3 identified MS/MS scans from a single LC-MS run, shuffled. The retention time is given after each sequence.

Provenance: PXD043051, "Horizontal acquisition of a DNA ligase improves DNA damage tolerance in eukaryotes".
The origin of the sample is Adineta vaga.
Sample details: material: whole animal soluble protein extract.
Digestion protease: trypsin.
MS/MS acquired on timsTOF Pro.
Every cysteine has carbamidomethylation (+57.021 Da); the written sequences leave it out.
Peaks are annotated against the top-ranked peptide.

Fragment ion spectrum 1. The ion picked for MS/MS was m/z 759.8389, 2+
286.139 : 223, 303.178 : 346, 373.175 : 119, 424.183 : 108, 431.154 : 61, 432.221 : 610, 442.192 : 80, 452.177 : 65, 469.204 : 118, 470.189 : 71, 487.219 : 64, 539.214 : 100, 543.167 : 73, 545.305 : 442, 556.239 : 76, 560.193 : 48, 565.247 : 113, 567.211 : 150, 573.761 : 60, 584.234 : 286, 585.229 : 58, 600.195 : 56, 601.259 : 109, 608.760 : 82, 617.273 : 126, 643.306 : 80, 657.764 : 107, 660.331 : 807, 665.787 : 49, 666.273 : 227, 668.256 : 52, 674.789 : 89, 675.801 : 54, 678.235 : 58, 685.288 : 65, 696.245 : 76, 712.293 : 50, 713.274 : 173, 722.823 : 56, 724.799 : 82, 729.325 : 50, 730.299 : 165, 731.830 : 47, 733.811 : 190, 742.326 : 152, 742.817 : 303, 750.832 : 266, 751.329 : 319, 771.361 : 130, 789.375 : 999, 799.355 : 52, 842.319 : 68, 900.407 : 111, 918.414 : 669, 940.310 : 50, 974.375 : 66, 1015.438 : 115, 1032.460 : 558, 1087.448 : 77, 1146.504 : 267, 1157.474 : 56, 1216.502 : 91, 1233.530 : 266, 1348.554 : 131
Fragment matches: 303.18 -> y2; 432.22 -> y3; 545.31 -> y4; 660.33 -> y5; 789.38 -> y6; 918.41 -> y7; 1032.46 -> y8; 1146.50 -> y9; 573.76 -> y9^2+; 1233.53 -> y10; 617.27 -> y10^2+; 1348.55 -> y11; 674.79 -> y11^2+; 286.14 -> b3; 373.18 -> b4; 487.22 -> b5; 601.26 -> b6; 730.30 -> b7; 974.38 -> b9; 1087.45 -> b10; 1216.50 -> b11; 643.31 -> y5-NH3; 771.36 -> y6-H2O; 900.41 -> y7-H2O; 1015.44 -> y8-NH3; 565.25 -> y9-NH3^2+; 608.76 -> y10-NH3^2+; 665.79 -> y11-H2O^2+; 666.27 -> y11-NH3^2+; 722.82 -> y12-NH3^2+; 469.20 -> b5-H2O; 470.19 -> b5-NH3; 584.23 -> b6-NH3; 712.29 -> b7-H2O; 713.27 -> b7-NH3; 842.32 -> b8-NH3; 750.83 -> precursor-H2O^2+; 751.33 -> precursor-NH3^2+; 431.15 -> int. DSNN
Rank 1: GLDSNNEQ[Deamidated]DLEQR, confident, 99%
RT: 26.3 min

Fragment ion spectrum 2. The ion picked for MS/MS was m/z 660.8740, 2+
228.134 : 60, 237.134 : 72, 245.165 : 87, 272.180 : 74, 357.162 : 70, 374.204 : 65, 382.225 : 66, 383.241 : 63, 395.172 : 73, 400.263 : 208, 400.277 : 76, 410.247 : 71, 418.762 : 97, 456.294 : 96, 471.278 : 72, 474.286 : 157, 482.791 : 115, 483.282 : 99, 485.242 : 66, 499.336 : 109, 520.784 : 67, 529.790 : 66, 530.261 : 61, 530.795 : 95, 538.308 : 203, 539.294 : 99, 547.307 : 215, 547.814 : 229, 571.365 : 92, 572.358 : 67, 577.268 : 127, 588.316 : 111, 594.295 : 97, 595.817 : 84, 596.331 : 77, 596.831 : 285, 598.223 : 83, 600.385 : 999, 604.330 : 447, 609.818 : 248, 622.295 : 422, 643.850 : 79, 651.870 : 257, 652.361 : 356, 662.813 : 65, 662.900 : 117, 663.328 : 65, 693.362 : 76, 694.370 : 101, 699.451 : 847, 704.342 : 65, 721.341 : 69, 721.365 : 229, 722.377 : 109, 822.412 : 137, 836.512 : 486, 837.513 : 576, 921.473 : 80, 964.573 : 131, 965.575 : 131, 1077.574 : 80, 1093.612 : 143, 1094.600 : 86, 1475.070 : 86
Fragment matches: 400.26 -> y3; 499.34 -> y4; 600.39 -> y5; 699.45 -> y6; 836.51 -> y7; 418.76 -> y7^2+; 964.57 -> y8; 482.79 -> y8^2+; 1093.61 -> y9; 547.31 -> y9^2+; 604.33 -> y10^2+; 228.13 -> b2; 485.24 -> b4; 622.30 -> b5; 721.37 -> b6; 822.41 -> b7; 921.47 -> b8; 1077.57 -> b9; 539.29 -> b9^2+; 383.24 -> y3-NH3; 410.25 -> y7-NH3^2+; 538.31 -> y9-H2O^2+; 595.82 -> y10-NH3^2+; 704.34 -> b6-NH3; 651.87 -> precursor-H2O^2+; 652.36 -> precursor-NH3^2+; 237.13 -> int. HV; 456.29 -> int. VTVR; 547.81 -> y9^2+ iso1; 965.58 -> y8 iso1
Rank 1: LNEQHVTVRPK, confident, 99%
RT: 11.4 min

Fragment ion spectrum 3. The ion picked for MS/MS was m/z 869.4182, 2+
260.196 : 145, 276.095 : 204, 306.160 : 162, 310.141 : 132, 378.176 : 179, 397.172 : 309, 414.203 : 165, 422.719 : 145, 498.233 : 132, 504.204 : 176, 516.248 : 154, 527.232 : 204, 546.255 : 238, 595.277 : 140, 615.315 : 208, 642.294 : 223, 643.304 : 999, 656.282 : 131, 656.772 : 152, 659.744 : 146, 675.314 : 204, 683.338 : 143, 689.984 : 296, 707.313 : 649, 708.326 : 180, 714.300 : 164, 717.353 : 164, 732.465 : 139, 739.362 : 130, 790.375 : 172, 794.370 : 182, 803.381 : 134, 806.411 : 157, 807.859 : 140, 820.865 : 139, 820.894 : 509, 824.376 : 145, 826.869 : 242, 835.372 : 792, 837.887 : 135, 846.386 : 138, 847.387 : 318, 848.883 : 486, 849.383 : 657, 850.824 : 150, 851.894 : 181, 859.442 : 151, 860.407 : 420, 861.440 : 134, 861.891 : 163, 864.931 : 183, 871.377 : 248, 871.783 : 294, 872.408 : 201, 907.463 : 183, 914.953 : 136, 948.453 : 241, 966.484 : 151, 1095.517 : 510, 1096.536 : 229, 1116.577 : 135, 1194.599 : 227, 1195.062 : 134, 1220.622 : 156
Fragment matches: 306.16 -> y2; 707.31 -> y7; 835.37 -> y8; 948.45 -> y9; 1095.52 -> y10; 1194.60 -> y11; 820.89 -> y15^2+; 310.14 -> b3; 397.17 -> b4; 643.30 -> b6; 790.38 -> b7; 615.32 -> a6; 860.41 -> precursor-H2O^2+; 546.26 -> int. PDSFV
Rank 1: PPDSFVFLQGGASEMR, confident, 99%
RT: 77.1 min